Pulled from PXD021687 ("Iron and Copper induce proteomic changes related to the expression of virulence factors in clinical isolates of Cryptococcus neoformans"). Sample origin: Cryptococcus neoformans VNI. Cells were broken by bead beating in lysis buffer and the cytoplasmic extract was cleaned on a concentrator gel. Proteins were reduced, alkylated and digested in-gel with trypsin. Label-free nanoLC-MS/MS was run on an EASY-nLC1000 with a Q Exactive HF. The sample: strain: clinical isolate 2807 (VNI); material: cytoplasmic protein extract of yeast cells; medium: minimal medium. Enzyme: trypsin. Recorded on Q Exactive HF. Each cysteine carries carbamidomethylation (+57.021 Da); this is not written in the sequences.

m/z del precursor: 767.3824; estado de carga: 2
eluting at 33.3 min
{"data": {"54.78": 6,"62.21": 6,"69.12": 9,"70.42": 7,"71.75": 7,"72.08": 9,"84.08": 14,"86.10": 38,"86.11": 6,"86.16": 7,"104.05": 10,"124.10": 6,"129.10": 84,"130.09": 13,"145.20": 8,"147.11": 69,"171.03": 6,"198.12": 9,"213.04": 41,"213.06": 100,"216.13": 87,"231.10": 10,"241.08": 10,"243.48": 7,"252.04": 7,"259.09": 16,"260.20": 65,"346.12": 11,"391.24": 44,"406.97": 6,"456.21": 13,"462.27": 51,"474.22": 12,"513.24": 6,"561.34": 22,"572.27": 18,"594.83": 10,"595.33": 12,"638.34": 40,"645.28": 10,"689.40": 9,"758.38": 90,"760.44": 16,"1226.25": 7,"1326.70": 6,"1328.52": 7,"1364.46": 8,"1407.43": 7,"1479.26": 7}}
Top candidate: EESKGNEAQVAMIK
Confidence: 99%
Modifications: none | Elemental formula: C63H108N18O24S | Matched intensity: 75% | Cleavages seen: 11 of 13 | Species: Cryptococcus neoformans
Ions assigned: 147.11 = y1+; 260.20 = y2+; 391.24 = y3+; 462.27 = y4+; 561.34 = y5+; 689.40 = y6+; 760.44 = y7+; 594.83 = y11++; 638.34 = y12++; 259.09 = b2+; 346.12 = b3+; 474.22 = b4+; 645.28 = b6+; 572.27 = b11++; 129.10 = y1-H2O+; 130.09 = y1-NH3+; 241.08 = b2-H2O+; 456.21 = b4-H2O+; 513.24 = b5-H2O+; 231.10 = a2+; 758.38 = p-H2O++; 198.12 = int SK-H2O; 216.13 = int SK; 72.08 = imm V; 84.08 = imm K-NH3; 86.10 = imm L/I; 104.05 = imm M; 595.33 = y11++ iso1